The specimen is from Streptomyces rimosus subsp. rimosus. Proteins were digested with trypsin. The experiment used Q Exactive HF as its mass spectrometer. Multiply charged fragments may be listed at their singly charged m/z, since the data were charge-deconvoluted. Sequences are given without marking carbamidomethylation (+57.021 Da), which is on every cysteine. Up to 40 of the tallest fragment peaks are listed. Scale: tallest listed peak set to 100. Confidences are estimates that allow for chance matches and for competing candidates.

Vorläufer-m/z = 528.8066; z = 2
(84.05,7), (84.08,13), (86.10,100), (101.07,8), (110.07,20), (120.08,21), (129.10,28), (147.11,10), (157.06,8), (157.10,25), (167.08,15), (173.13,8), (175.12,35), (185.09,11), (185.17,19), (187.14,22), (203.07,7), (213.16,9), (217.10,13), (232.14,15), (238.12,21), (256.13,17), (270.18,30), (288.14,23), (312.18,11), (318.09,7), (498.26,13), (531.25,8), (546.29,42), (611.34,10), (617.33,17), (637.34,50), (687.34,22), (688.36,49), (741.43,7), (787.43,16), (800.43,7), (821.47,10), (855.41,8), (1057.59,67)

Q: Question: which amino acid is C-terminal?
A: Lysine (K).

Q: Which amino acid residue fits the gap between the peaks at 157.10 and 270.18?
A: The separation is 113.08, consistent with leucine or isoleucine (L/I) at residue mass 113.08.

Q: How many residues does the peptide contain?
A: 12 residues long.

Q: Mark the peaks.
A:
y_1: 147.11
y_6: 546.29
y_7: 617.33
y_8: 688.36
y_9: 787.43
b_2: 157.10
b_3: 270.18
a_2: 129.10
PTG-18 internal: 238.12
PTG internal: 256.13
immonium K-17: 84.08
immonium L/I: 86.10

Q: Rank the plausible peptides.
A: GVLVAAPTGSGK, confident